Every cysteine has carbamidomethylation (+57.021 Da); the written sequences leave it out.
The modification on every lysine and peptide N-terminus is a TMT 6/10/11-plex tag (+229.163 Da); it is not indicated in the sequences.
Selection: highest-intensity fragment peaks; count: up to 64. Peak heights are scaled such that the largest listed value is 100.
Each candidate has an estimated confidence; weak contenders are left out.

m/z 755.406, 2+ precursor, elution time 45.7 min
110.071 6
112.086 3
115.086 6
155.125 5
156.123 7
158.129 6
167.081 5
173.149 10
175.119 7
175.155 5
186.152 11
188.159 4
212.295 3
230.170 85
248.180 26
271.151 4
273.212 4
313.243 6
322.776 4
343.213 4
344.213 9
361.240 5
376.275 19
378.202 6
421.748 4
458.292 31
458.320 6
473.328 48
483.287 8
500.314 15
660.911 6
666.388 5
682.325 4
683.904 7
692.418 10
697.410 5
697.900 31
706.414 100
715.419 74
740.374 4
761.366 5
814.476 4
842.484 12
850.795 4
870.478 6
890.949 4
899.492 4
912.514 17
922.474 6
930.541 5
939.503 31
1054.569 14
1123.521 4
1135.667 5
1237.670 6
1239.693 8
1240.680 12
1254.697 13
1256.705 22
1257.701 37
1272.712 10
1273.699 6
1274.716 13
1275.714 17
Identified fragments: precursor-H3PO4^2 (706.41) | cleaved tag (230.17) | y(2) (473.33) | b(6)-H3PO4 (939.50) | y(1) (376.28) | y(6)-H3PO4 (912.51) | b(2) (500.31) | a(5) (842.48) | b(1) (344.21) | b(2)-NH3 (483.29) | b(5) (870.48) | b(4)-NH3 (740.37) | R-NH3 immonium (112.09)
Sequence: NRPCLS[+79.9663]PK [99%]
Chemical formula: C56[13C]8H111N16[15N]2O19PS; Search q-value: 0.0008; Source protein: Microtubule-associated protein tau (MAPT, P10636); Location: 406-413; Protein's organism: Homo sapiens

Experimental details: The sample was prepared from Homo sapiens. The proteins underwent trypsin digestion. Spectra from Q Exactive.